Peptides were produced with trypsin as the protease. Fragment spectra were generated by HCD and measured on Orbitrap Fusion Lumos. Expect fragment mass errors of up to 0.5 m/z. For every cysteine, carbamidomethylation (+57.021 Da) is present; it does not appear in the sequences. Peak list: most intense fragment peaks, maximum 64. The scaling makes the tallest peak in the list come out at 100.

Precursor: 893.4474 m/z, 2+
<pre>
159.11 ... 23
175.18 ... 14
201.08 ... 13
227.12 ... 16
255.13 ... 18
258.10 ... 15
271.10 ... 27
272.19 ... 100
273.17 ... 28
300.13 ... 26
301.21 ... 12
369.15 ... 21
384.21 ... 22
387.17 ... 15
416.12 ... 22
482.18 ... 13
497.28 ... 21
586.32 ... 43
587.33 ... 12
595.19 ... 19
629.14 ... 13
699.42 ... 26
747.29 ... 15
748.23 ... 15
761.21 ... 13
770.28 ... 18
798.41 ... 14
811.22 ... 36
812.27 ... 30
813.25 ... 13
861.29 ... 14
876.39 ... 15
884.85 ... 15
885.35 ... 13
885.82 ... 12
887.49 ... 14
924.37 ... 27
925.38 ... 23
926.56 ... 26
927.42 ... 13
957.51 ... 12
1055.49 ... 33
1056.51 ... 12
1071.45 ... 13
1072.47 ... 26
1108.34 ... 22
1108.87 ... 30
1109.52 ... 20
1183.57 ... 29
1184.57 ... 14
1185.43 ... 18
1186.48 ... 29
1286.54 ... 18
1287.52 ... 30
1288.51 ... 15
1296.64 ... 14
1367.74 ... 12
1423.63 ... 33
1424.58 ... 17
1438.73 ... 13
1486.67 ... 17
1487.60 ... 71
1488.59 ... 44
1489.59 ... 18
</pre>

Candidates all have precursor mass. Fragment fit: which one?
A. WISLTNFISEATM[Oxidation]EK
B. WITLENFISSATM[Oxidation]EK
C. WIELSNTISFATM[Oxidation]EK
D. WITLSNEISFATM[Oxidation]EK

A fits best. Compare the matched b and y ions: 9 for A, 3 for B, 5 for C and 6 for D.

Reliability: 0.90
Peak labels:
ion	m/z
a2	272.19
y7	811.22
y8	924.37
b2	300.13
b3-H2O	369.15
y5	595.19
y10	1185.43
y11	1286.54
y13	1486.67
y2-H2O	258.10
b3	387.17
y9	1071.45
b4-H2O	482.18
b8-H2O	957.51